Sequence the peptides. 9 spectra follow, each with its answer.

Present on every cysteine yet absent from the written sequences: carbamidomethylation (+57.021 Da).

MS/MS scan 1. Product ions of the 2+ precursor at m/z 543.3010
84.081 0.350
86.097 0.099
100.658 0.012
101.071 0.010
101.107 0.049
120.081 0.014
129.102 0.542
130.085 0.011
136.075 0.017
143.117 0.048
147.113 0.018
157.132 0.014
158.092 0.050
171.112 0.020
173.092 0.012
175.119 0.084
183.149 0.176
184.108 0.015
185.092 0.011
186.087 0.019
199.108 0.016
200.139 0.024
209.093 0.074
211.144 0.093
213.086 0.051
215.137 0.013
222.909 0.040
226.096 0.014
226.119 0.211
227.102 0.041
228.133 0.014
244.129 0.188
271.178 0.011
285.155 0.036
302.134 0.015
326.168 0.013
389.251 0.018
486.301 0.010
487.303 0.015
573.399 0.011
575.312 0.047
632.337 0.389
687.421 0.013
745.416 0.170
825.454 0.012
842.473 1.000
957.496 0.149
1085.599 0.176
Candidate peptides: {"KDPLGGETIR": 0.99}
Ion assignments: [(84.081, "imm(K-NH3)"), (86.097, "imm(L/I)"), (101.107, "a1"), (143.117, "internal LG-CO"), (158.092, "y1-NH3"), (171.112, "internal LG"), (175.119, "y1"), (183.149, "internal PL-CO"), (185.092, "internal DP-CO"), (211.144, "internal PL"), (213.086, "internal DP"), (215.137, "internal TI"), (226.119, "b2-H2O"), (227.102, "b2-NH3"), (228.133, "internal LGG"), (244.129, "b2"), (271.178, "y2-NH3"), (389.251, "y3"), (575.312, "y5"), (632.337, "y6"), (745.416, "y7"), (825.454, "y8-NH3"), (842.473, "y8"), (957.496, "y9"), (1085.599, "prec")]

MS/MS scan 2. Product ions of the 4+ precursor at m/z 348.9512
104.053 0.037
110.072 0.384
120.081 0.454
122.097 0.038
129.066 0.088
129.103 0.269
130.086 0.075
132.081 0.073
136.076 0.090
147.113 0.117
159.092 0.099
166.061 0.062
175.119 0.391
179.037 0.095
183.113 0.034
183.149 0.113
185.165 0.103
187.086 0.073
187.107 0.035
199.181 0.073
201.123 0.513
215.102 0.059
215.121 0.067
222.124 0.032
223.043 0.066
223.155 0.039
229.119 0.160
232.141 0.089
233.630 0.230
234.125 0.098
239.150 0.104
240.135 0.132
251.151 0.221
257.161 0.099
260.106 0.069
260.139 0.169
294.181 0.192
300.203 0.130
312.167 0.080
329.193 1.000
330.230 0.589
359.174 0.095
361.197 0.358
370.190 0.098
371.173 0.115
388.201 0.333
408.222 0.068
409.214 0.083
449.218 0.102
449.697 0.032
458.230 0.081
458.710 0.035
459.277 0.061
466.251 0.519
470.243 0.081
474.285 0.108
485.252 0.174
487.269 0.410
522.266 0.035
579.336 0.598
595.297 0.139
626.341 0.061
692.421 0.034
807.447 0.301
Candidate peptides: {"KQMVVDILHPGR": 0.99}
Ion assignments: [(104.053, "imm(M)"), (110.072, "imm(H)"), (120.081, "b2-H2O^2+"), (175.119, "y1"), (187.107, "internal VD-CO"), (201.123, "internal DI-CO"), (215.102, "internal VD"), (223.155, "internal LH-CO"), (229.119, "internal DI"), (232.141, "y2"), (233.630, "y4^2+"), (239.150, "b2-H2O"), (240.135, "b2-NH3"), (251.151, "internal LH"), (257.161, "b2"), (260.106, "internal QM"), (312.167, "y3-NH3"), (329.193, "y3"), (359.174, "internal QMV"), (370.190, "b3-H2O"), (371.173, "b3-NH3"), (388.201, "b3"), (459.277, "a4"), (466.251, "y4"), (470.243, "b4-NH3"), (487.269, "b4"), (579.336, "y5"), (692.421, "y6"), (807.447, "y7")]

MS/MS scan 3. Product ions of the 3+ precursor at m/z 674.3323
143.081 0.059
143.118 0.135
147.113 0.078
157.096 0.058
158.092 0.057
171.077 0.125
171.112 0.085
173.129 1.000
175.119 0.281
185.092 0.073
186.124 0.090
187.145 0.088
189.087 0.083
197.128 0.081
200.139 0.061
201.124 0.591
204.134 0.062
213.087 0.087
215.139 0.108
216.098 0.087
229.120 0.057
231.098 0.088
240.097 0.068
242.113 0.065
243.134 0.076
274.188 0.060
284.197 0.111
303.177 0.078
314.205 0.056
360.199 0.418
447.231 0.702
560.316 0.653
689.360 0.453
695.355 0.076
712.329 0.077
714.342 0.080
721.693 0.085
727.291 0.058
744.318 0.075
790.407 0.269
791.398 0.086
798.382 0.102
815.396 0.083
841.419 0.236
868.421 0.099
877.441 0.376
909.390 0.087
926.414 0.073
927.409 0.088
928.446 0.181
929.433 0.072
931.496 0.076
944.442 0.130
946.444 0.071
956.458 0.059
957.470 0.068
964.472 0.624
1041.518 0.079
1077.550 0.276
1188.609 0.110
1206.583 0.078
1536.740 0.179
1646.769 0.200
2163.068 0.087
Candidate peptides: {"TVLDGNNTELSSTELSGGAR": 0.99}
Ion assignments: [(158.092, "y1-NH3"), (171.077, "internal ST-H2O"), (173.129, "a2"), (175.119, "y1"), (189.087, "internal ST"), (201.124, "b2"), (213.087, "internal TE-H2O"), (215.139, "internal EL-CO"), (216.098, "internal NT"), (229.120, "internal LD"), (231.098, "internal TE"), (243.134, "internal EL"), (303.177, "y3"), (314.205, "b3"), (360.199, "y4"), (447.231, "y5"), (560.316, "y6"), (689.360, "y7"), (714.342, "b7"), (790.407, "y8"), (815.396, "b8"), (877.441, "y9"), (926.414, "b9-H2O"), (927.409, "b9-NH3"), (944.442, "b9"), (964.472, "y10"), (1077.550, "y11")]

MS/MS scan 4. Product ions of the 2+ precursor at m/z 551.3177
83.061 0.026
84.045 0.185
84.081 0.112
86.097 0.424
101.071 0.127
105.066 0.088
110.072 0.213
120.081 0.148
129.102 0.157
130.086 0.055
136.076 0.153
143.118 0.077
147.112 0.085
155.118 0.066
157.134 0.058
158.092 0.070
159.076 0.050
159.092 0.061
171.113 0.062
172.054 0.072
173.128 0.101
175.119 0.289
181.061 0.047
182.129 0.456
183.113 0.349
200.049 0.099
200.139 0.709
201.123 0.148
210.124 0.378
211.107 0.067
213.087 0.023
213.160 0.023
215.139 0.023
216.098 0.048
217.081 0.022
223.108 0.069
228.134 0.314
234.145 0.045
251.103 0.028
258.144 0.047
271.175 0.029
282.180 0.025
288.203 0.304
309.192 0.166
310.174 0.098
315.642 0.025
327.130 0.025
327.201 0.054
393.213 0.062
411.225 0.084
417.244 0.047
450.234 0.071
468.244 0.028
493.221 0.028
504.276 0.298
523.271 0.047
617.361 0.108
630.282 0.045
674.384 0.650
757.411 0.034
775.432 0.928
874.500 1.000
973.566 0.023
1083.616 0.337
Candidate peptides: {"QVVTGLSELR": 0.99}
Ion assignments: [(84.045, "imm(E-H2O)"), (86.097, "imm(L/I)"), (101.071, "a1"), (143.118, "internal GL-CO"), (158.092, "y1-NH3"), (159.076, "internal TG"), (171.113, "internal GL"), (173.128, "internal VT-CO"), (175.119, "y1"), (183.113, "internal VT-H2O"), (200.139, "a2"), (201.123, "internal VT"), (210.124, "b2-H2O"), (211.107, "b2-NH3"), (217.081, "internal SE"), (228.134, "b2"), (258.144, "internal VTG"), (271.175, "y2-NH3"), (288.203, "y2"), (309.192, "b3-H2O"), (310.174, "b3-NH3"), (327.201, "b3"), (411.225, "b4-NH3"), (417.244, "y3"), (468.244, "b5-NH3"), (504.276, "y4"), (617.361, "y5"), (674.384, "y6"), (757.411, "y7-H2O"), (775.432, "y7"), (874.500, "y8"), (973.566, "y9")]

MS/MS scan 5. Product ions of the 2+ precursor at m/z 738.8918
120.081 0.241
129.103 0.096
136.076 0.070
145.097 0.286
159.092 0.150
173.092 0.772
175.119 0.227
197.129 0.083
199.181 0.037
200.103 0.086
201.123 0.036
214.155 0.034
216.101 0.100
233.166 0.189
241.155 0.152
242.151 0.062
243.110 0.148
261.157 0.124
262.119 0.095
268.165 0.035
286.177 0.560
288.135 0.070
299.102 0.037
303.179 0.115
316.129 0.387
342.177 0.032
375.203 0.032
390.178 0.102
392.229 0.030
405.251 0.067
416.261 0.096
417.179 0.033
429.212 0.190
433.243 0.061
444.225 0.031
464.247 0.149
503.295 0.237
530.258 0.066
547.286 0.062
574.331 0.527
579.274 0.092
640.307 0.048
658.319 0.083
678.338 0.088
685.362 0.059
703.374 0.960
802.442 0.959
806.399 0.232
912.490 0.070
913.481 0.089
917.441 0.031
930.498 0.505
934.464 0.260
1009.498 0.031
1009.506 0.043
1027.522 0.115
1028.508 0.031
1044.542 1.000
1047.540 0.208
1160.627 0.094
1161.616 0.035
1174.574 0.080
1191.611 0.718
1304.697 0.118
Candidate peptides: {"TALFNQVEASLQR": 0.99}
Ion assignments: [(120.081, "imm(F)"), (145.097, "a2"), (173.092, "b2"), (175.119, "y1"), (201.123, "internal SL"), (214.155, "internal LQ-CO"), (242.151, "internal LQ"), (243.110, "internal NQ"), (262.119, "internal FN"), (268.165, "b3-H2O"), (286.177, "b3"), (303.179, "y2"), (342.177, "internal NQV"), (375.203, "internal LFN"), (390.178, "internal FNQ"), (405.251, "a4"), (416.261, "y3"), (433.243, "b4"), (503.295, "y4"), (530.258, "b5-NH3"), (547.286, "b5"), (574.331, "y5"), (658.319, "b6-NH3"), (685.362, "y6-H2O"), (703.374, "y6"), (802.442, "y7"), (912.490, "y8-H2O"), (913.481, "y8-NH3"), (930.498, "y8"), (1027.522, "y9-NH3"), (1044.542, "y9"), (1191.611, "y10"), (1304.697, "y11")]

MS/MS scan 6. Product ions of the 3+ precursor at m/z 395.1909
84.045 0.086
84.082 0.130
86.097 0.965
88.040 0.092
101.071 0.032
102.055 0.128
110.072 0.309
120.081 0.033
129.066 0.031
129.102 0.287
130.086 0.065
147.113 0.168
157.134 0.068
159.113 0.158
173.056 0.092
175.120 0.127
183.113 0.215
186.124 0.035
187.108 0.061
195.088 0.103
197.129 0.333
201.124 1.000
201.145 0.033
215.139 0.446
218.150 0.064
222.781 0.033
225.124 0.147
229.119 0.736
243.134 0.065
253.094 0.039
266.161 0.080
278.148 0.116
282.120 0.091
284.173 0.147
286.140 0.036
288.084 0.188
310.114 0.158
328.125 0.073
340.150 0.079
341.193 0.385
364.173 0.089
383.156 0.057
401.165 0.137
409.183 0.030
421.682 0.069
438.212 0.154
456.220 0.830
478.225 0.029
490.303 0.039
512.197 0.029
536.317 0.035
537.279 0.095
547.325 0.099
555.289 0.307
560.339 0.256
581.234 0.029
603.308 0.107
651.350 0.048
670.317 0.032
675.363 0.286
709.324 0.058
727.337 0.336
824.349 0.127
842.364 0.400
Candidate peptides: {"LDLDAGSSYSR": 0.85}
Ion assignments: [(86.097, "imm(L/I)"), (88.040, "imm(D)"), (175.120, "y1"), (201.124, "a2"), (229.119, "b2"), (364.173, "y7^2+"), (421.682, "y8^2+"), (478.225, "y9^2+"), (709.324, "y7-H2O"), (727.337, "y7"), (824.349, "y8-H2O"), (842.364, "y8")]

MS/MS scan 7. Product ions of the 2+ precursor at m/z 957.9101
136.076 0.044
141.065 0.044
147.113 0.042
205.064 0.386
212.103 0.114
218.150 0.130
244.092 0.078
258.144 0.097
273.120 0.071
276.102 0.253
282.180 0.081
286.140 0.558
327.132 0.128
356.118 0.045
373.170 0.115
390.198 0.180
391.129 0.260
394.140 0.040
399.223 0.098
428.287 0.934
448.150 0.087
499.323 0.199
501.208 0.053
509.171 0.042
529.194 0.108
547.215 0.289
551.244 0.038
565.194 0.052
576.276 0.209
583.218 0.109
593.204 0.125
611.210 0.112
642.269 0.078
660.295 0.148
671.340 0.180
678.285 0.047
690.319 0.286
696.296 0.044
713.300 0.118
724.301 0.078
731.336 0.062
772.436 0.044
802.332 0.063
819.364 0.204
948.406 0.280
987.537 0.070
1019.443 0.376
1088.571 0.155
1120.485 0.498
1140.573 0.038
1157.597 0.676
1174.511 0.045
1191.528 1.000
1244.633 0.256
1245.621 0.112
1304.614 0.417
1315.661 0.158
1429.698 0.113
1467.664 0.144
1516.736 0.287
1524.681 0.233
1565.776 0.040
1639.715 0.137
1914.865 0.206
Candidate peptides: {"M(+15.99)GADGYIATAEENWNEK": 0.99}
Ion assignments: [(136.076, "imm(Y)"), (141.065, "b2-CH4SO"), (147.113, "y1"), (205.064, "b2"), (212.103, "b3-CH4SO"), (244.092, "internal EN"), (258.144, "y2-H2O"), (276.102, "b3"), (327.132, "b4-CH4SO"), (373.170, "y3-NH3"), (390.198, "y3"), (391.129, "b4"), (448.150, "b5"), (547.215, "b6-CH4SO"), (576.276, "y4"), (583.218, "a6"), (593.204, "b6-H2O"), (611.210, "b6"), (660.295, "b7-CH4SO"), (690.319, "y5"), (724.301, "b7"), (731.336, "b8-CH4SO"), (802.332, "y6-NH3"), (819.364, "y6"), (948.406, "y7"), (1019.443, "y8"), (1120.485, "y9"), (1174.511, "y10-NH3"), (1191.528, "y10"), (1304.614, "y11"), (1467.664, "y12"), (1524.681, "y13"), (1639.715, "y14")]

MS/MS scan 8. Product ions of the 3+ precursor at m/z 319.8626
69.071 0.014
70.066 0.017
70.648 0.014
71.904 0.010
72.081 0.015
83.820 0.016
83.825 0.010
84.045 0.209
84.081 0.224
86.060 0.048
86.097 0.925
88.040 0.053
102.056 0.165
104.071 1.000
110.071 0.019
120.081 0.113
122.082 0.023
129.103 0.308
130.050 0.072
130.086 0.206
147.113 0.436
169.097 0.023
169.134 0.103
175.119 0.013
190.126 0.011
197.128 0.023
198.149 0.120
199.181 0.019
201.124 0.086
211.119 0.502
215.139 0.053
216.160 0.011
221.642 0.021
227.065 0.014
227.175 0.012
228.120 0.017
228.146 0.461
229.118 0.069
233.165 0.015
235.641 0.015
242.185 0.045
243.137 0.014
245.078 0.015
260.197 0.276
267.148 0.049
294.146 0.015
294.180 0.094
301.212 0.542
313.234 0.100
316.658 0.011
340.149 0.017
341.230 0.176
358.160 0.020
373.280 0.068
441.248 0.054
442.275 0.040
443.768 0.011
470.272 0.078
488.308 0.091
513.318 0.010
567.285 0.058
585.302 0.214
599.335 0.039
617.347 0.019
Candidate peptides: {"ARIEDLLK": 0.99}
Ion assignments: [(84.045, "imm(E-H2O)"), (84.081, "imm(K-NH3)"), (86.097, "imm(L/I)"), (88.040, "imm(D)"), (102.056, "imm(E)"), (129.103, "y1-H2O"), (130.086, "y1-NH3"), (147.113, "y1"), (199.181, "internal LL-CO"), (201.124, "internal DL-CO"), (211.119, "b2-NH3"), (227.065, "internal ED-H2O"), (227.175, "internal LL"), (228.146, "b2"), (229.118, "internal DL"), (235.641, "b4^2+"), (242.185, "y2-H2O"), (245.078, "internal ED"), (260.197, "y2"), (313.234, "a3"), (340.149, "internal IED-H2O"), (341.230, "b3"), (358.160, "internal IED"), (373.280, "y3"), (442.275, "a4"), (443.768, "y7^2+"), (470.272, "b4"), (488.308, "y4"), (567.285, "b5-H2O"), (585.302, "b5"), (599.335, "y5-H2O"), (617.347, "y5")]

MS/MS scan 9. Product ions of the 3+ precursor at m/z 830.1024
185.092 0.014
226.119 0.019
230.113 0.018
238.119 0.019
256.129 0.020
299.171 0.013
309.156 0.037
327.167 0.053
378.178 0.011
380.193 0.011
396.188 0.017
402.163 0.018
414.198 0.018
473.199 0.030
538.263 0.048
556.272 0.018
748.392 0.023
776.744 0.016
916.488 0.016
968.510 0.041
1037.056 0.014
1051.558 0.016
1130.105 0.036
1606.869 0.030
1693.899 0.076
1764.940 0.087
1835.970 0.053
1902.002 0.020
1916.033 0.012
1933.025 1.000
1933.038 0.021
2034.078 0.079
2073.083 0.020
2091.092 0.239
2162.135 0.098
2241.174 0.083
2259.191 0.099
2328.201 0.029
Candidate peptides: {"AASPAGTPAASGASIARPSSPSIPGGPR": 0.90}
Ion assignments: [(185.092, "internal SP"), (226.119, "internal PAG"), (230.113, "b3"), (238.119, "internal ASP-H2O"), (256.129, "internal ASP"), (299.171, "a4"), (309.156, "b4-H2O"), (327.167, "b4"), (380.193, "b5-H2O"), (538.263, "b7-H2O"), (556.272, "b7"), (1037.056, "y23-H2O^2+"), (1051.558, "y11"), (1130.105, "y25^2+"), (1606.869, "y17"), (1693.899, "y18"), (1764.940, "y19"), (1835.970, "y20"), (1933.025, "y21"), (2034.078, "y22"), (2073.083, "y23-H2O"), (2091.092, "y23"), (2162.135, "y24"), (2241.174, "y25-H2O"), (2259.191, "y25"), (2328.201, "y26-H2O")]

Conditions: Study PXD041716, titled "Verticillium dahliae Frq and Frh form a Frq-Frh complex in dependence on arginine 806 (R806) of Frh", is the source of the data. Sample from Verticillium dahliae JR2. The digest was prepared with trypsin. Measurements were performed with Q Exactive HF as the instrument. The software merged each recognised isotope cluster into one peak at charge 1.